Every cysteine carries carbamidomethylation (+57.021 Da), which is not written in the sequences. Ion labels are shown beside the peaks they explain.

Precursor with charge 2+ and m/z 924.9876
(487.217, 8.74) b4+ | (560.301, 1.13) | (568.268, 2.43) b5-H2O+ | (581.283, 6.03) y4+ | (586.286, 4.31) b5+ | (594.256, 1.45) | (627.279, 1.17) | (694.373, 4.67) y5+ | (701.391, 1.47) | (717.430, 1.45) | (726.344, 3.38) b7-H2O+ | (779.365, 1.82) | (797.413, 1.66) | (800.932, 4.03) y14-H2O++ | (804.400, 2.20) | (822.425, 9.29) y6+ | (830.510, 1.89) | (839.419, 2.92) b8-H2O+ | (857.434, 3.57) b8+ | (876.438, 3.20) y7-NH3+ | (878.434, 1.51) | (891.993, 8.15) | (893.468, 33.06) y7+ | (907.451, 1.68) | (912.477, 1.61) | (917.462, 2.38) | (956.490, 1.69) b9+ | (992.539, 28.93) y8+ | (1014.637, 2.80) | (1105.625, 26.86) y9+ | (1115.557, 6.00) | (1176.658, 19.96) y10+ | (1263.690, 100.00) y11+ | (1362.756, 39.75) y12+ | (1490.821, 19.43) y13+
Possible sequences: {"TEQQVSALVAQIFQMR": "99%"}
Modifications: none
Elemental formula: C80H133N23O25S
Monoisotopic mass: 1847.9564 Da
Share of listed intensity explained: 89%
Bonds covered: 10 of 15
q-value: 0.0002
Neutral mass: 1847.961 Da
Residues whose order the peaks leave open: T1-Q3, F13-R16

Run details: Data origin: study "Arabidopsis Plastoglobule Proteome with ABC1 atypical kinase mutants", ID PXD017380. Sample organism: Arabidopsis thaliana. Recorded for this sample: strain: Col-0; time: 2.5 weeks growth; medium: soil, 16 hour photoperiod. Enzyme: trypsin. Recorded on Q Exactive.